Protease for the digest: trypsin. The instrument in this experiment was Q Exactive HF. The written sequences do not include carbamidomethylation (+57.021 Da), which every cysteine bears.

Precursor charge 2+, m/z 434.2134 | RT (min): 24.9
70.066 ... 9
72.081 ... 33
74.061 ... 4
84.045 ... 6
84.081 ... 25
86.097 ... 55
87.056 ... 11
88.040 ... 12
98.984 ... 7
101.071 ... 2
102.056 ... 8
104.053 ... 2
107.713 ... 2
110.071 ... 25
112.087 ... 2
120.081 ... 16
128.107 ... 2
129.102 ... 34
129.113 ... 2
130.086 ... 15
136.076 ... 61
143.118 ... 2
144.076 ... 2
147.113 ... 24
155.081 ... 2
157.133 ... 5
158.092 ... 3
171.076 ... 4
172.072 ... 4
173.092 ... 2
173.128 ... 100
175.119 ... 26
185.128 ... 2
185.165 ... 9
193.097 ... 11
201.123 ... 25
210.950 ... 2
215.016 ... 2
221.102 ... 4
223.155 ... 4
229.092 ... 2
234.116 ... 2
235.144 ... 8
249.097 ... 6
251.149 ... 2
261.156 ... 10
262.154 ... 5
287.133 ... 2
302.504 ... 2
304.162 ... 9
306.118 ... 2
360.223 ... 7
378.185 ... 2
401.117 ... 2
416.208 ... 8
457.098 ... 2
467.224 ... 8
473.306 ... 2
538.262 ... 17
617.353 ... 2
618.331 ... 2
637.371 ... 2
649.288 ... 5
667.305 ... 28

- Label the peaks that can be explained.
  {"y1 +R": 175.12, "y2 +E": 304.16, "y3 +Y": 467.22, "y4 +A": 538.26, "y5 +E": 667.31, "b2 +SL": 201.12, "y1-NH3": 158.09, "y2-NH3": 287.13, "y5-H2O": 649.29, "a2": 173.13, "Imm-E-H2O": 84.05, "Imm-L/I": 86.10, "Imm-E": 102.06, "Imm-R-NH3": 112.09, "Imm-R": 129.11, "Imm-Y": 136.08}

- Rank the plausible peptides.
  SLEAYER [secure]
Likely interfering peptide: NGGYLVGGK/2 at m/z 432.73, with y1 147.11, b2 172.07, b3 229.09, y3 261.16, y4 360.22, y5 473.31